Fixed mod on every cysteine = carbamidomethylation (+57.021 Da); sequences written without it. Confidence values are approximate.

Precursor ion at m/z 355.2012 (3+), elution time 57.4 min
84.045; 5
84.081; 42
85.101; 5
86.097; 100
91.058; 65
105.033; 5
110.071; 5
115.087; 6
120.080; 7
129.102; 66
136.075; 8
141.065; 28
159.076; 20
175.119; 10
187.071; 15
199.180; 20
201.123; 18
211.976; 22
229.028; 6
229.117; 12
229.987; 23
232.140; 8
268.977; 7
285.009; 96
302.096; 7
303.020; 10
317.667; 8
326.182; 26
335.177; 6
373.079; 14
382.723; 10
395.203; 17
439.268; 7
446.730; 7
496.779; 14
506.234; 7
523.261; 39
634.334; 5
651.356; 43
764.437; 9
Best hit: ADLIKQYGR
Conf.: 99%
Calculated monoisotopic mass: 1062.5822 Da
Share of listed intensity explained: 51%
Cleavages seen: 8 of 8
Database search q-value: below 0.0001
Source protein: Inactive hydroxysteroid dehydrogenase-like protein 1 (HSDL1, Q3SXM5)
Protein positions: 60-68
Protein's organism: Homo sapiens
Order not shown by the fragments: none
Assignments: imm(L/I) = 86.097, y5 = 651.356, imm(K-17) = 84.081, y4 = 523.261, y5^2+ = 326.182, a2 = 159.076, int. DL-28 = 201.123, y3 = 395.203, b2 = 187.071, y8^2+ = 496.779, int. DL = 229.117, y6^2+ = 382.723, y1 = 175.119, y6 = 764.437, y2 = 232.140, y5-17^2+ = 317.667, imm(Y) = 136.075, y4-17 = 506.234, y7^2+ = 439.268, y5-17 = 634.334, imm(Q-17) = 84.045

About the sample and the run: The study covers Homo sapiens and Mus musculus. Proteins were proteolysed with trypsin. The spectra were recorded on Q Exactive.